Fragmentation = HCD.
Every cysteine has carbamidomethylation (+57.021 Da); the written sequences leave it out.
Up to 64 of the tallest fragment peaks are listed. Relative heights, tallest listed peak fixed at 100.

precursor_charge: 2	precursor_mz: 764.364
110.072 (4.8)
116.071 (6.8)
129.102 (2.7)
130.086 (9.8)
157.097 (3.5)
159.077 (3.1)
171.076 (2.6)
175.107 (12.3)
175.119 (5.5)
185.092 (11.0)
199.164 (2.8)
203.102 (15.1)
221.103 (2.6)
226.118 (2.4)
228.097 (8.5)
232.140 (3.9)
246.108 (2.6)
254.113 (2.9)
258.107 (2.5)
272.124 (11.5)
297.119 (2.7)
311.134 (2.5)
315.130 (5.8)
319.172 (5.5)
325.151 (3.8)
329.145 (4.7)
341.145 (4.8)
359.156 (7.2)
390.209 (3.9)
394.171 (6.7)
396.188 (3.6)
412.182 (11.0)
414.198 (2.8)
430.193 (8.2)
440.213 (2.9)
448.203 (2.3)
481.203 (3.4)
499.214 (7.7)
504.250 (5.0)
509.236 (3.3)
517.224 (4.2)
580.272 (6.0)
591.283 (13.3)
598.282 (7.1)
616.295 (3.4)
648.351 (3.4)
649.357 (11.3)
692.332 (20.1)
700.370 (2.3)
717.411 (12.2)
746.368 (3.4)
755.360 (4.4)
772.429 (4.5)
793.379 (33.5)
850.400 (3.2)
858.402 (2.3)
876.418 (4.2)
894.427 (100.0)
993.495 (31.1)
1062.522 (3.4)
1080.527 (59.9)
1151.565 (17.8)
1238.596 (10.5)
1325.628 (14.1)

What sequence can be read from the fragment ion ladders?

Since the precursor at m/z 764.364 has charge 2+, its neutral mass is 1526.713 Da.

y series, C-terminal residue first, counted from water plus a proton (19.018):
y1 175.119: +156.101 = R
y2 232.140: +57.021 = G
y3 319.172: +87.032 = S
y4 390.209: +71.037 = A
y5 504.250: +114.041 = N
y6 591.283: +87.033 = S
y7 692.332: +101.049 = T
y8 793.379: +101.047 = T
y9 894.427: +101.048 = T
y10 993.495: +99.068 = V
y11 1080.527: +87.032 = S
y12 1151.565: +71.038 = A
y13 1238.596: +87.031 = S
y14 1325.628: +87.032 = S
Remainder from the last y ion to MH+: 202.09 = perhaps A + M, or T + T (order unknown)

b-ion ladder, read starting at the N-terminus, from a single proton (1.007):
b2 203.102: +202.095 = perhaps A + M, or T + T (order unknown)
b ion 448.203: +245.101 = perhaps M + N (order unknown)

Together the steps give [gap 202.095]SSASVTTTSNASGR, with each open stretch written as its mass.

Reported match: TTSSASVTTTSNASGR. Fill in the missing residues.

TT weighs 202.095, for the gap of 202.095.
Whole peptide: calculated 1526.717 Da, measured 1526.713.

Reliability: high
Fragment annotation:
- 159.08: internal SA
- 175.11: a2
- 175.12: y1
- 185.09: b2-H2O
- 203.10: b2
- 228.10: internal SSA-H2O
- 232.14: y2
- 246.11: internal SSA
- 272.12: b3-H2O
- 319.17: y3
- 359.16: b4-H2O
- 390.21: y4
- 430.19: b5-H2O
- 448.20: b5
- 504.25: y5
- 517.22: b6-H2O
- 591.28: y6
- 616.30: b7-H2O
- 692.33: y7
- 755.36: prec-H2O++
- 793.38: y8
- 876.42: y9-H2O
- 894.43: y9
- 993.50: y10
- 1062.52: y11-H2O
- 1080.53: y11
- 1151.57: y12
- 1238.60: y13
- 1325.63: y14